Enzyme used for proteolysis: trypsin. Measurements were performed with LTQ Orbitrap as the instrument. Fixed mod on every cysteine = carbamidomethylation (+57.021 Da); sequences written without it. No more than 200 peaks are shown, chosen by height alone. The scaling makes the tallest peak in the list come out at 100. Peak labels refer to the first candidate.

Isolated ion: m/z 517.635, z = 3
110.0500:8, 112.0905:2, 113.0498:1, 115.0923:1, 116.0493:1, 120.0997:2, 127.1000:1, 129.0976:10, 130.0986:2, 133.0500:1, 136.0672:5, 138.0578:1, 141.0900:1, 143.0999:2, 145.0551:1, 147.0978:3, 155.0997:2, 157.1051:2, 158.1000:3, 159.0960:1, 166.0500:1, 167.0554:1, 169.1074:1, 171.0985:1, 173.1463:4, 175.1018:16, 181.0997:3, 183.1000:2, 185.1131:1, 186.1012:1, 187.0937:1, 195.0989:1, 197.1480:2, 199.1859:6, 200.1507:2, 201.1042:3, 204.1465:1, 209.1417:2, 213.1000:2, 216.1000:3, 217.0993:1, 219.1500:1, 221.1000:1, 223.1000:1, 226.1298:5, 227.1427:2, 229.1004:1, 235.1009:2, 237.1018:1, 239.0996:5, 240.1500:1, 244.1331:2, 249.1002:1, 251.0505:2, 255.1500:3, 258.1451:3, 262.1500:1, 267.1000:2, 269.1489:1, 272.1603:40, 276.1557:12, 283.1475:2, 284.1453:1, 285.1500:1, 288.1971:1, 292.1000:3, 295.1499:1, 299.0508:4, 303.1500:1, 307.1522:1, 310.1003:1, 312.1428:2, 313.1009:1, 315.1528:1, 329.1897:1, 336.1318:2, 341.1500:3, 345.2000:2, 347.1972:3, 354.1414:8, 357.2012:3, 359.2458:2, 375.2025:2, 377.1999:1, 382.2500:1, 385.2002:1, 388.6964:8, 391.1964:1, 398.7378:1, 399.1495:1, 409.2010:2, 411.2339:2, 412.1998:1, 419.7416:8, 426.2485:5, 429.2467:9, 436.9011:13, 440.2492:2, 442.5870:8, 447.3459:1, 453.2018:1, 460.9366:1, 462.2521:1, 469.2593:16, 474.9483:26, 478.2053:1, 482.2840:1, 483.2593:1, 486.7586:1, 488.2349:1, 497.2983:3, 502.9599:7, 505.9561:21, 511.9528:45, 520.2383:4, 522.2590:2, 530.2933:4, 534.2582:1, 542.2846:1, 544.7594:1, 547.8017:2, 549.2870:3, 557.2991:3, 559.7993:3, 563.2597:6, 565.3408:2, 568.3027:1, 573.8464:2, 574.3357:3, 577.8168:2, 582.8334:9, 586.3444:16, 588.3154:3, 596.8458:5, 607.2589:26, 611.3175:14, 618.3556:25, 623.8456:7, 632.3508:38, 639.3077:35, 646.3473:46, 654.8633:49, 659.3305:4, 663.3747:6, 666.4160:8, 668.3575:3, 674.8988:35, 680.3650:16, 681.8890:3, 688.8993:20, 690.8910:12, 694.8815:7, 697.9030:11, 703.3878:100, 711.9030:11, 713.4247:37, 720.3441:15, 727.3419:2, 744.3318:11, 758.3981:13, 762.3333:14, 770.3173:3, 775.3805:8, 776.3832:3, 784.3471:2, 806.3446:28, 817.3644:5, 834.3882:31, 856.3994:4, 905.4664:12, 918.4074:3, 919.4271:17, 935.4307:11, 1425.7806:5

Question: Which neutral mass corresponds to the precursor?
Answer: (m/z − 1.00728) × 3 = 1549.883 Da.

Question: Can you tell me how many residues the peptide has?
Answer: It has 13 residues.

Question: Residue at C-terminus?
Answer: Arginine (R).

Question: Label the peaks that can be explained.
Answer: 288.1971 y2, 359.2458 y3, 713.4247 y7, 663.3747 y11(2+), 442.5870 y11(3+), 711.9030 y12(2+), 419.7416 b6(2+), 596.8458 b10(2+), 632.3508 b11(2+), 688.8993 b12(2+), 586.3444 y10-NH3(2+), 654.8633 y11-NH3(2+), 703.3878 y12-NH3(2+), 345.2000 b3-H2O, 411.2339 b6-NH3(2+), 588.3154 b10-NH3(2+), 623.8456 b11-NH3(2+), 511.9528 precursor-NH3(3+), 258.1451 int GTV, 272.1603 int TVA

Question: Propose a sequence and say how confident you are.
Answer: KPHRYRPGTVALR [0.90]